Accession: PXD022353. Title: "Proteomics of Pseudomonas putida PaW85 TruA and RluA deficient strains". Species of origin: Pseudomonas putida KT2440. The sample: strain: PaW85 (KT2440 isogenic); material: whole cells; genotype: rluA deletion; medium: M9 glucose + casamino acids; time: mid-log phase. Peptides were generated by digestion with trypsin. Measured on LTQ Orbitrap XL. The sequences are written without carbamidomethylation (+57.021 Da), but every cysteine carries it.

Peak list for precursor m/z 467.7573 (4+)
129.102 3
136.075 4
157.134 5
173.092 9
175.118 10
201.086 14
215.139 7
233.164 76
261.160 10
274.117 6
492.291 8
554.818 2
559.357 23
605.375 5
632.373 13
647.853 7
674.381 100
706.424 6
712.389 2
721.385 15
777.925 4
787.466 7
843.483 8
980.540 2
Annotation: {"y1+ +R": 175.118, "y4+ +FLG": 492.291, "y5+ +L": 605.375, "y6+ +T": 706.424, "y7+ +H": 843.483, "y8+ +H": 980.540, "y9++ +K": 554.818, "y11++ +AD": 647.853, "y12++ +F": 721.385, "y13++ +L": 777.925, "a2+": 157.134}
Sequence: IAELFADKHHTLFLGR - probable, 90%
Chemical formula: C87H134N24O22; Calculated monoisotopic mass: 1867.0105 Da; Error: -5.5 ppm; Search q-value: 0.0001; Observed mass: 1867.000 Da; Residues the ladder does not order: I1-E3, A6-D7, F13-G15